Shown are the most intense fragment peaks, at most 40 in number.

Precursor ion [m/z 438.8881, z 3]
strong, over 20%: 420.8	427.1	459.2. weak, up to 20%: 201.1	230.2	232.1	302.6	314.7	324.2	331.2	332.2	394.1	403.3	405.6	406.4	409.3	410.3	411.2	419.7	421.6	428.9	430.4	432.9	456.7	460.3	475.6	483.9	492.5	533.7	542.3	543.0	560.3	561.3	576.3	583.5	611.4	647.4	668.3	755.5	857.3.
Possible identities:
  KM(ox)SFTGSTQVGR (almost certain, 99%)
Chemical formula: C54H91N17O19S | Mass error: +2.0 ppm | Intensity explained: 40% | Backbone bonds with an ion: 7 of 11 | Observed mass: 1313.642 Da | Order not fixed by the main ion series: K1-F4, G11-R12
Peak labels: y4²⁺ (230.2), y2 (232.1), y6²⁺ (324.2), y3 (331.2), y8²⁺ (403.3), b8-H2O²⁺ (419.7), b8²⁺ (428.9), parent-H2O³⁺ (432.9), y4 (459.2), y4 iso1 (460.3), b9-H2O²⁺ (483.9), b9²⁺ (492.5), b10²⁺ or y5-H2O (542.3), y5 (560.3), y5 iso1 (561.3), b5 (611.4), y6 (647.4), b6 (668.3)

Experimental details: The sample comes from Cutibacterium granulosum DSM 20700. The proteins were cleaved with trypsin. Instrument: Orbitrap Fusion Lumos; fragmentation: CID. MS2 resolution: low (0.5 m/z tolerance).